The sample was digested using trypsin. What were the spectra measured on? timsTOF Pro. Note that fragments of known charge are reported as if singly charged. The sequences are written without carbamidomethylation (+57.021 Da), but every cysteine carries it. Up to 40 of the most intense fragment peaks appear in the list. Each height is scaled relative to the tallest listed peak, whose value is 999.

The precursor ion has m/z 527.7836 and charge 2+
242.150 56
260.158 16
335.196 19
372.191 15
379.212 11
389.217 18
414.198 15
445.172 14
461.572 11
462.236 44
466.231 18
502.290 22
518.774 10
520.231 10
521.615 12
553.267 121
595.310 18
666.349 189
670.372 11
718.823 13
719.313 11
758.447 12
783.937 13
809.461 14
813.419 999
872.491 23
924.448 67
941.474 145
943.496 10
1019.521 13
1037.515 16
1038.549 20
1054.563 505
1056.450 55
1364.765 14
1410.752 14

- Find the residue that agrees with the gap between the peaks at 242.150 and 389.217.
  The difference is 147.067, which corresponds to phenylalanine (F), residue mass 147.068.

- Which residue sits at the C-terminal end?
  Lysine, symbol K.

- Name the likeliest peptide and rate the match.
  IQFLSMSTK
Confidence: 0.99

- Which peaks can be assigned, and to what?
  {"335.196": "y3", "466.231": "y4", "553.267": "y5", "666.349": "y6", "813.419": "y7", "941.474": "y8", "242.150": "b2", "389.217": "b3", "924.448": "y8-NH3", "462.236": "y8-H2O 2+", "372.191": "b3-NH3", "518.774": "precursor-H2O 2+", "1054.563": "precursor"}